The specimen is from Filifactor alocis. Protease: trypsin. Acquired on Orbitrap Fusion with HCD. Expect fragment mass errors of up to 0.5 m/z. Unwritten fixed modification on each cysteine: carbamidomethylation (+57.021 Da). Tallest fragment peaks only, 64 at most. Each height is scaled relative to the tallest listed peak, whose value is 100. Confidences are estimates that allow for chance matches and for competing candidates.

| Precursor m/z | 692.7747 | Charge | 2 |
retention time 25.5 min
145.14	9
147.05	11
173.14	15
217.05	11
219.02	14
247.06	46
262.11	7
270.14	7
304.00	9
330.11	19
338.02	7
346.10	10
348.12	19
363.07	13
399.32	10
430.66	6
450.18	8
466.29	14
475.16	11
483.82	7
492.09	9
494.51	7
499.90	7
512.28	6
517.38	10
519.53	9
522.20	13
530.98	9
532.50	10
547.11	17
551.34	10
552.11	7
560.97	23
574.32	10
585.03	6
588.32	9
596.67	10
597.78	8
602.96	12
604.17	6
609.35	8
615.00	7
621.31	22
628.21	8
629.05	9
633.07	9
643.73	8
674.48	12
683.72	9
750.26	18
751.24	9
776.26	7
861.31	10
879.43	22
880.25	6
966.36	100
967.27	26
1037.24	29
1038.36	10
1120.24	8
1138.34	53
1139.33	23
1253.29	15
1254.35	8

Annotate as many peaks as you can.
  147.05 y(1) +K
  262.11 y(2) +D
  363.07 y(3) +T
  492.09 y(4) +E
  621.31 y(5) +E
  750.26 y(6) +E
  879.43 y(7) +E
  966.36 y(8) +S
  483.82 y(8)(2+)
  1037.24 y(9) +A
  1138.34 y(10) +T
  1253.29 y(11) +D
  247.06 b(2) +MD
  348.12 b(3) +T
  346.10 y(3)-NH3
  861.31 y(7)-H2O
  1120.24 y(10)-H2O
  330.11 b(3)-H2O
  219.02 a(2)
  683.72 precursor-H2O(2+)
  751.24 y(6)+i
  880.25 y(7)+i
  967.27 y(8)+i
  1038.36 y(9)+i
  1139.33 y(10)+i
  1254.35 y(11)+i

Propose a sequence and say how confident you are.
MDTASEEEETDK (confident, 99%)

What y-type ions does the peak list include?
y1, y2, y3, y4, y5, y6, y7, y8, y9, y10 and y11.

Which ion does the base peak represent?
For m/z 966.36, the assignment is y(8): the last 8 residues (SEEEETDK), charge 1+.

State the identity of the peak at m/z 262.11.
The ion observed at m/z 262.11 is y(2). It represents the last 2 residues (DK), charge 1+.

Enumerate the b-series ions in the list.
b2 and b3.